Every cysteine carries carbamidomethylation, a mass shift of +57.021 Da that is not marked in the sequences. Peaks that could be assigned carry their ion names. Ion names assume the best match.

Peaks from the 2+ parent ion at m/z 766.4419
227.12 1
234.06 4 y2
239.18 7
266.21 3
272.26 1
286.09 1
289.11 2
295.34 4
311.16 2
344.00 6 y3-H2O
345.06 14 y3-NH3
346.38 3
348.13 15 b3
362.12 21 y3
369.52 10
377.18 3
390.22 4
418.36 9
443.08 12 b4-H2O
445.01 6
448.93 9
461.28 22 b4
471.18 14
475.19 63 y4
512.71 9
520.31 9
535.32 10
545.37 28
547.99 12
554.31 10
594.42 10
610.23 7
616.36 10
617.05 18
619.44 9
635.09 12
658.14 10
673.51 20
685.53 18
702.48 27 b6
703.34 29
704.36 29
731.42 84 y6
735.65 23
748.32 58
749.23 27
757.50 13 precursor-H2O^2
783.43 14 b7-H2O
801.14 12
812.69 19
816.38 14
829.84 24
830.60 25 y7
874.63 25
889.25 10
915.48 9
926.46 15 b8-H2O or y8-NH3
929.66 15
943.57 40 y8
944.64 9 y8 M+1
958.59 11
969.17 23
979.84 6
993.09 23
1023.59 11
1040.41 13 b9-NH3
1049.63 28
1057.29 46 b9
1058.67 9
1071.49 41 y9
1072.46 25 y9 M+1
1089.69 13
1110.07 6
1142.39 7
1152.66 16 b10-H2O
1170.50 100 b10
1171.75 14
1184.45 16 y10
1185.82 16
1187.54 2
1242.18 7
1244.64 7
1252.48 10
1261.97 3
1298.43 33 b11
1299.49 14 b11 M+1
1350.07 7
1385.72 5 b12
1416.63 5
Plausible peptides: {"M(+15.99)SLLQLVE(+14.02)ILQSK": "90%"}
Modifications: oxidation on M1 and methylation on E8 | Theoretical neutral mass: 1530.8691 Da | From protein: Unconventional myosin-Ic (MYO1C, O00159) | Taxon: Homo sapiens

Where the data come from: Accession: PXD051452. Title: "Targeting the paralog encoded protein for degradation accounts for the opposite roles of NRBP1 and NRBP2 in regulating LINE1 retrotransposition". The biological source of the sample is Homo sapiens. Sample details: strain: MCF-7; material: cells; extract: immunoprecipitate, in-gel trypsin digest. Protease used: trypsin. Fragment m/z values are accurate only to about 0.5.